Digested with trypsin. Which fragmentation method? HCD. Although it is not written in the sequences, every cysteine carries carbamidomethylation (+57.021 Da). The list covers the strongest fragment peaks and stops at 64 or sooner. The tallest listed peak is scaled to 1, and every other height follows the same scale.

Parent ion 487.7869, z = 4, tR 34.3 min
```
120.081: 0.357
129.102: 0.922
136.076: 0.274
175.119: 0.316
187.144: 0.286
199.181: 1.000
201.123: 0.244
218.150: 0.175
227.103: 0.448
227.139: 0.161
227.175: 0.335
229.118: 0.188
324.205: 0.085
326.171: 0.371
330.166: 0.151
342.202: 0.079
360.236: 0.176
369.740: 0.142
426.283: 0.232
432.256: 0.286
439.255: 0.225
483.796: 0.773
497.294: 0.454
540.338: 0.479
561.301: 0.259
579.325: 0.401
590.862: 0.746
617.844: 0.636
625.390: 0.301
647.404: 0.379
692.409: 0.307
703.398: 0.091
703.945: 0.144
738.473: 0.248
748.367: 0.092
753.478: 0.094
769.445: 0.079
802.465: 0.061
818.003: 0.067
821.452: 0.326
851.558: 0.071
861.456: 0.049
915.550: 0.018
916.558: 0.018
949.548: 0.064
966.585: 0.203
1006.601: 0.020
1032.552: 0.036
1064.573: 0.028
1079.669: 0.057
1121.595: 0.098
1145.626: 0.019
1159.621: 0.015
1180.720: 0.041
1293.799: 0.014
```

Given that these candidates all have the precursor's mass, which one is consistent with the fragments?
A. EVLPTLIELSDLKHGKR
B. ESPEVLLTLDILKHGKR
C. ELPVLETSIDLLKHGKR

Option B. The counts of b and y ions that match are 9 for A, 19 for B and 13 for C.

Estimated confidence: 99%
Fragment annotation: {"175.119": "y1", "326.171": "internal-PEV", "330.166": "internal-TLD", "342.202": "internal-EVL", "360.236": "y3", "369.740": "y6²⁺", "426.283": "y7²⁺", "439.255": "internal-PEVL", "483.796": "y8²⁺", "497.294": "y4", "540.338": "y9²⁺", "590.862": "y10²⁺", "625.390": "y5", "647.404": "y11²⁺", "703.945": "y12²⁺", "738.473": "y6", "753.478": "y13²⁺", "818.003": "y14²⁺", "851.558": "y7", "966.585": "y8", "1079.669": "y9", "1180.720": "y10", "1293.799": "y11"}